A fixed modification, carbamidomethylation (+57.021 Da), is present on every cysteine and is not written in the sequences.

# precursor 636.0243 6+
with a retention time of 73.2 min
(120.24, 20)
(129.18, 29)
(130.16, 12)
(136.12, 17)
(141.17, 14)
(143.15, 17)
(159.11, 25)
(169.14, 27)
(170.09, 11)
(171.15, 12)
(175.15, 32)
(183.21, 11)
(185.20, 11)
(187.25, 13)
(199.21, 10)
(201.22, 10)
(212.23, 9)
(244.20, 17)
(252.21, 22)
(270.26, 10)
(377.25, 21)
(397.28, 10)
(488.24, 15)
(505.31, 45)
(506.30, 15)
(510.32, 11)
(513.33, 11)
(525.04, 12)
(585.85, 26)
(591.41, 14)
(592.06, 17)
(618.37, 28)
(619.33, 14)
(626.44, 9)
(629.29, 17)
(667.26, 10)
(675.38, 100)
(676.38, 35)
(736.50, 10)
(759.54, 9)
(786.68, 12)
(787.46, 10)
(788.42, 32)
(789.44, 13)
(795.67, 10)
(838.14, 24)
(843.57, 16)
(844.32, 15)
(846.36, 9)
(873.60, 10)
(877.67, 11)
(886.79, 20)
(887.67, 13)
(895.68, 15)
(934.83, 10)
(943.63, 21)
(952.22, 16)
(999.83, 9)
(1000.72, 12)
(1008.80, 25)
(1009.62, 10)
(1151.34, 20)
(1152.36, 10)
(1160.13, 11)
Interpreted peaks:
675.38 y6
505.31 y4
676.38 y6 iso1
788.42 y7
175.15 y1
618.37 y5
585.85 y11^2+
159.11 immonium W
1008.80 b18^2+ or b28^3+
377.25 y3
120.24 immonium F
1151.34 b21^2+
244.20 b2
952.22 b17^2+
506.30 y4 iso1
488.24 y4-NH3
895.68 b16^2+
619.33 y5 iso1
789.44 y7 iso1
795.67 b14^2+
Top hit: WGASDVHFVRPVHTVTLLLGDKVIPATILGIQSDR
Confidence: near certain, 99%
PTMs: none; Monoisotopic mass: 3810.0945 Da; Share of listed intensity explained: 47%; Cleavages seen: 12 of 34; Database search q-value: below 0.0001; Source protein: Glycine--tRNA ligase beta subunit (glyS, P67031); Residues: 150-184; Species: Escherichia coli; Order not shown by the fragments: W1-G2, A3-T14, V15-T16, L18-D21, K22-I24, P25-I28, S33-D34

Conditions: Taxonomy: Escherichia coli. Sample details: material: cell pellet; medium: Mueller-Hinton II broth; time: overnight culture. The protease used was trypsin. Peptides were fragmented with HCD and the spectra were recorded on Orbitrap Fusion Lumos. Fragment masses are of low resolution, good to about 0.5 m/z.